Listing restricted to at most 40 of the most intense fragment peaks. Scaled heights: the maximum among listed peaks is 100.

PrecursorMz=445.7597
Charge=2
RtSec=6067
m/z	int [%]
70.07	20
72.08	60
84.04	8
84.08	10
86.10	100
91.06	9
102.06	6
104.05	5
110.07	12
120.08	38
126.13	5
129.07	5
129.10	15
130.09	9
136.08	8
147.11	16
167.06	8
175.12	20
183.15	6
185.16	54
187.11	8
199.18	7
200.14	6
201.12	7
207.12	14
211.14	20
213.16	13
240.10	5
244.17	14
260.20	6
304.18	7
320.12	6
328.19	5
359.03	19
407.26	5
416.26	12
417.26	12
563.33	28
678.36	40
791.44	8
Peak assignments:
imm V 72.08
imm L/I 86.10
imm F 120.08
y1 175.12
a2 185.16
b2 213.16
int. DFG 320.12
b3 328.19
y4 416.26
y5 563.33
y6 678.36
y7 791.44
Proposed sequence: VLDFGLAR (0.98)
Mods: none
Molecular formula: C41H67N11O11
Precursor error: +3.0 ppm
Matched intensity: 58%
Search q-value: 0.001
Stretches of unproven order: G5-A7

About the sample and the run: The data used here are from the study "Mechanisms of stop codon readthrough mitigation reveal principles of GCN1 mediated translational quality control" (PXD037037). Organisms in this study: Caenorhabditis elegans and Homo sapiens. Protease used: trypsin. Spectra were recorded on Q Exactive HF using HCD fragmentation.